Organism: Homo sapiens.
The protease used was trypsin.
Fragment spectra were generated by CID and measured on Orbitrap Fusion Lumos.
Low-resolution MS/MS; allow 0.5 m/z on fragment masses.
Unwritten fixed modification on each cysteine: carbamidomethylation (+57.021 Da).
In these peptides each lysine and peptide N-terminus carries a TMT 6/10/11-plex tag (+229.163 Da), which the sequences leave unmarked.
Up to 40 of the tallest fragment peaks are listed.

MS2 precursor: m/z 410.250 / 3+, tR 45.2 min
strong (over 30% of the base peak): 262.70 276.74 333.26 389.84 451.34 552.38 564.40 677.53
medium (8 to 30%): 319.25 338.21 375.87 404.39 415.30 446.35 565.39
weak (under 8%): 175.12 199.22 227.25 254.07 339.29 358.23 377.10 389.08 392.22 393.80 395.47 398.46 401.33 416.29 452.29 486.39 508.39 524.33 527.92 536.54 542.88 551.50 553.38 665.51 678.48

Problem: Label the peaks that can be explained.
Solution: 175.12 y1+ | 276.74 b3++ | 333.26 b4++ | 338.21 y2+ | 358.23 b1+ | 389.84 b5++ | 404.39 prec-H2O+++ | 415.30 b2+ | 416.29 b2+ isotope | 446.35 b6++ | 451.34 y3+ | 452.29 y3+ isotope | 524.33 a3+ | 527.92 b7++ | 552.38 b3+ | 553.38 b3+ isotope | 564.40 y4+ | 565.39 y4+ isotope | 665.51 b4+ | 677.53 y5+ | 678.48 y5+ isotope

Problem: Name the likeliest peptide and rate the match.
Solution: QGHLLLYR (prob. 99%)